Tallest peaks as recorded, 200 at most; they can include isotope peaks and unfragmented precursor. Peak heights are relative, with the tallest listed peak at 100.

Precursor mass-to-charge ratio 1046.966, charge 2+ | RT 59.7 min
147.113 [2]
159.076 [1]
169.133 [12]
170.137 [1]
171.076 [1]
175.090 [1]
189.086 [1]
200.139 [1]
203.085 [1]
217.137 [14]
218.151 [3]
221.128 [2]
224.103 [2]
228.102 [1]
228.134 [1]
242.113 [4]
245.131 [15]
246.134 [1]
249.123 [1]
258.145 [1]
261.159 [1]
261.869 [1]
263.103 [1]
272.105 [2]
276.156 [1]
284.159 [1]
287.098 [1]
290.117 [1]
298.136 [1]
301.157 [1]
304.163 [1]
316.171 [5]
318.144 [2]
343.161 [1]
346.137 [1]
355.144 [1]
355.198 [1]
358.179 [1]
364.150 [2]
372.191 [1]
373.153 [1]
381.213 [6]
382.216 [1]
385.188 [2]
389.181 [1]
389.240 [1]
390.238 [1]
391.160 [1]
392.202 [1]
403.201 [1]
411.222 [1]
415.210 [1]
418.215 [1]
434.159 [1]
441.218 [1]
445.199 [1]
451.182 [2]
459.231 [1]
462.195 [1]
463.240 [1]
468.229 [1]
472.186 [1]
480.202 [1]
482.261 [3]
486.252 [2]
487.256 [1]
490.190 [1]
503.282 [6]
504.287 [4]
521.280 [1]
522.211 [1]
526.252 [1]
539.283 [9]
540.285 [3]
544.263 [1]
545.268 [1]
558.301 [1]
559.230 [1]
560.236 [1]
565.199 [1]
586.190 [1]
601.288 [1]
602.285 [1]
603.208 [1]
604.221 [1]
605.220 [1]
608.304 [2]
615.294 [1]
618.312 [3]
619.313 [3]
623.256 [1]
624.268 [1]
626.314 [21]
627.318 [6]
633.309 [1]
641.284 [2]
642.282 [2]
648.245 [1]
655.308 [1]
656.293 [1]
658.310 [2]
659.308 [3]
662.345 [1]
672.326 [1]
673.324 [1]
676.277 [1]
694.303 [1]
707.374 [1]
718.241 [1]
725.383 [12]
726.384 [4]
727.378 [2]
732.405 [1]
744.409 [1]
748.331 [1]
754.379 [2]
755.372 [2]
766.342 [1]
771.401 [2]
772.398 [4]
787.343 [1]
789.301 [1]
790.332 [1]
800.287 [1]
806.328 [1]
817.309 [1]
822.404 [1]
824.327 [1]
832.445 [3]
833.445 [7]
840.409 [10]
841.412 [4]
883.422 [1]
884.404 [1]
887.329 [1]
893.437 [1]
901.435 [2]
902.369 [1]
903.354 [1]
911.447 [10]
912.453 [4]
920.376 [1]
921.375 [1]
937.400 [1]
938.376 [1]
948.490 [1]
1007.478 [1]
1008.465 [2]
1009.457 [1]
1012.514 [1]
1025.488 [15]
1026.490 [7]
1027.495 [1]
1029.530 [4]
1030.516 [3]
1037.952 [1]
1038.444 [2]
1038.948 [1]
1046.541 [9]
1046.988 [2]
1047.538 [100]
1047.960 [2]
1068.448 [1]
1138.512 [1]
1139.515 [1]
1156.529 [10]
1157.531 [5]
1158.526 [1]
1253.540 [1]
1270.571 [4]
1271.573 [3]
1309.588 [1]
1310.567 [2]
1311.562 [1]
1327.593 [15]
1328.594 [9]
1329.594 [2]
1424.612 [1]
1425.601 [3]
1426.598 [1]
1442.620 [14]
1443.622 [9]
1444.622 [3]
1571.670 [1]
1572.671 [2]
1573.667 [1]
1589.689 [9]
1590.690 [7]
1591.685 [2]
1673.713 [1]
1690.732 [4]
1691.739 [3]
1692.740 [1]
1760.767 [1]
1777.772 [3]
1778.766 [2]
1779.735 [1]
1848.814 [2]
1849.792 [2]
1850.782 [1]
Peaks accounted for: y1 +K at 147.113; y2 +A at 218.151; y3 +Y at 381.213; y4 +T at 482.261; y5 +G at 539.283; y6 +S at 626.314; y7 +V at 725.383; y8 +D at 840.409; y9 +A at 911.447; y10 +N at 1025.488; y11 +M at 1156.529; y12 +N at 1270.571; y13 +G at 1327.593; y14 +D at 1442.620; y15 +F at 1589.689; y16 +T at 1690.732; y17 +S at 1777.772; y18 +A at 1848.814; b2 +LM at 245.131; b3 +A at 316.171; b4 +S at 403.201; b7 +TFD at 766.342; b9 +GN at 937.400; b10 +M at 1068.448; y2-H2O at 200.139; y6-H2O at 608.304; y7-H2O at 707.374; y8-H2O at 822.404; y9-H2O at 893.437; y10-H2O at 1007.478; y10-NH3 at 1008.465; y11-H2O at 1138.512; y13-H2O at 1309.588; y13-NH3 at 1310.567; y14-H2O at 1424.612; y14-NH3 at 1425.601; y15-H2O at 1571.670; y15-NH3 at 1572.671; y16-NH3 at 1673.713; b4-H2O at 385.188; b6-H2O at 633.309; b7-H2O at 748.331; b9-NH3 at 920.376; a2 at 217.137; int(AS) at 159.076; int(ST-H2O) at 171.076; int(MA-CO) at 175.090; int(ST) at 189.086; int(MA) at 203.085; int(TF-CO) at 221.128; int(TF) at 249.123; int(FD) at 263.103; int(MAS-H2O) at 272.105; int(DGN) at 287.098; int(MAS) at 290.117; int(TFD-H2O) at 346.137; int(TFD) at 364.150; int(STFD) at 451.182; b2 M+1 at 246.134; y3 M+1 at 382.216; y5 M+1 at 540.285; y6 M+1 at 627.318; y7 M+1 at 726.384; y8 M+1 at 841.412; y9 M+1 at 912.453; b9-NH3 M+1 at 921.375; y10 M+1 at 1026.490; y10 M+2 at 1027.495; y11-H2O M+1 at 1139.515; y11 M+1 at 1157.531; y11 M+2 at 1158.526; y12 M+1 at 1271.573; y13-NH3 M+1 at 1311.562; y13 M+1 at 1328.594; y13 M+2 at 1329.594; y14-NH3 M+1 at 1426.598; y14 M+1 at 1443.622; y14 M+2 at 1444.622; y15-NH3 M+1 at 1573.667; y15 M+1 at 1590.690; y15 M+2 at 1591.685; y16 M+1 at 1691.739; y16 M+2 at 1692.740; y17 M+1 at 1778.766
Call: LMASTFDGNMNADVSGTYAK 0.99
Modifications: none | Molecular formula: C88H137N23O32S2 | Species: Segatella baroniae | Measured neutral mass: 2091.917 Da

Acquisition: Species sampled: Segatella baroniae B14. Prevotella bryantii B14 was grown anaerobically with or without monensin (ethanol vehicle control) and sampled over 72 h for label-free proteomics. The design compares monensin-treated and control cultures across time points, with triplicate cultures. The sample: strain: B14; material: cells; medium: M2-B. The enzyme used for digestion was trypsin. Note that the data were acquired on Q Exactive HF with HCD fragmentation.